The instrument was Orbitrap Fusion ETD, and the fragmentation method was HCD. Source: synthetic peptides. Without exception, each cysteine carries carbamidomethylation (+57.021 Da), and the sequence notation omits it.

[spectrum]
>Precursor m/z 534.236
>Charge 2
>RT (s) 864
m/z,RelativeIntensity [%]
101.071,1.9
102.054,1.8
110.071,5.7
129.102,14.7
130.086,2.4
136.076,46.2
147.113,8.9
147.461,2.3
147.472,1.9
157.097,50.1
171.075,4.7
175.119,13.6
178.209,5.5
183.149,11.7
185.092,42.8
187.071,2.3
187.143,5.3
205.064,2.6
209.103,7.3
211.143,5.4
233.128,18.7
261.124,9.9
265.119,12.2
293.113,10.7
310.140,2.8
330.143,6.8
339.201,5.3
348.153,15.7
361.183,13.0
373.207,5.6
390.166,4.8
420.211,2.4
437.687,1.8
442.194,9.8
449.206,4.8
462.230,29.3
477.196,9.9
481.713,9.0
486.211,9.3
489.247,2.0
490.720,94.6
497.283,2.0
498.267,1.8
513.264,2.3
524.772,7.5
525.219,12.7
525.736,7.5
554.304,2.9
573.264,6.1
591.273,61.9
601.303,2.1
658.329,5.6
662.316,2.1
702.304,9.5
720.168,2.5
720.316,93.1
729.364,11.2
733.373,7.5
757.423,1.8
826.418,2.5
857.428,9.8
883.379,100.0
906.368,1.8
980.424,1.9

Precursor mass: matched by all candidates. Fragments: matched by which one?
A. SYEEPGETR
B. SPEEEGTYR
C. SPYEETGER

C. Matched fragment ions of the b and y series: 4 for A, 6 for B and 12 for C.

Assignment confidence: very high
Marked peaks:
* 175.12 = y1
* 361.18 = y3
* 462.23 = y4
* 591.27 = y5
* 720.32 = y6
* 883.38 = y7
* 442.19 = y7(2+)
* 980.42 = y8
* 490.72 = y8(2+)
* 185.09 = b2
* 348.15 = b3
* 477.20 = b4
* 573.26 = y5-18
* 702.30 = y6-18
* 481.71 = y8-18(2+)
* 330.14 = b3-18
* 157.10 = a2
* 449.21 = a4
* 187.07 = internal GE
* 233.13 = internal PY-28
* 261.12 = internal PY
* 265.12 = internal YE-28
* 293.11 = internal YE
* 390.17 = internal PYE
* 102.05 = Imm-E
* 136.08 = Imm-Y